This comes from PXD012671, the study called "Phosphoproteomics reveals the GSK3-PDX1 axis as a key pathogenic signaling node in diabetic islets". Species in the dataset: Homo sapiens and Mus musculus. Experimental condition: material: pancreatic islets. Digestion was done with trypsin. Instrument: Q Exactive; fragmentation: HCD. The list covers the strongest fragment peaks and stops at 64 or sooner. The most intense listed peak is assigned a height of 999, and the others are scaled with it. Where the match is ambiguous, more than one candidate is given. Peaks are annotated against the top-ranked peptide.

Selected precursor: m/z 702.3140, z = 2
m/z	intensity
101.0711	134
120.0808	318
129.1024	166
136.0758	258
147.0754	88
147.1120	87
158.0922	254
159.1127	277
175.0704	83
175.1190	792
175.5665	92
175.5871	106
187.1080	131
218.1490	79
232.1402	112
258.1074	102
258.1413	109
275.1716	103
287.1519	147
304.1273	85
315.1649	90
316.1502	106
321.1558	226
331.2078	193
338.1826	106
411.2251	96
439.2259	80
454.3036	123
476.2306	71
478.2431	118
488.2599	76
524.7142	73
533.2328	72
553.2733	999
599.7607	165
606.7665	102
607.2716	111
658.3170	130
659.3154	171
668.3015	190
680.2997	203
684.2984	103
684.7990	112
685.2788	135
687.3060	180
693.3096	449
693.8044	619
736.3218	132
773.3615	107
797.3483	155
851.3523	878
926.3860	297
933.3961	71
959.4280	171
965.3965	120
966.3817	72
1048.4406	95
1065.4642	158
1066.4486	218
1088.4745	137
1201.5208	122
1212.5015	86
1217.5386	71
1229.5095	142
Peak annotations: 175.1190 [y1]; 338.1826 [y2]; 439.2259 [y3]; 553.2733 [y4]; 668.3015 [y5]; 797.3483 [y6]; 926.3860 [y7]; 175.0704 [b2]; 478.2431 [b4]; 736.3218 [b6]; 851.3523 [b7]; 965.3965 [b8]; 1066.4486 [b9]; 1229.5095 [b10]; 158.0922 [y1-NH3]; 321.1558 [y2-NH3]; 1065.4642 [y8-NH3]; 533.2328 [y8-NH3++]; 606.7665 [y9-NH3++]; 304.1273 [b3-H2O]; 1048.4406 [b9-H2O]; 524.7142 [b9-H2O++]; 147.0754 [a2]; 1201.5208 [a10]; 693.3096 [p-H2O++]; 693.8044 [p-NH3++]; 120.0808 [immonium F]; 136.0758 [immonium Y]; 607.2716 [y9-NH3++ iso1]
Best hit: SSFREEDNTYR (99%)
Modifications: none
Error: +1.5 ppm
Bond coverage: 8 of 10
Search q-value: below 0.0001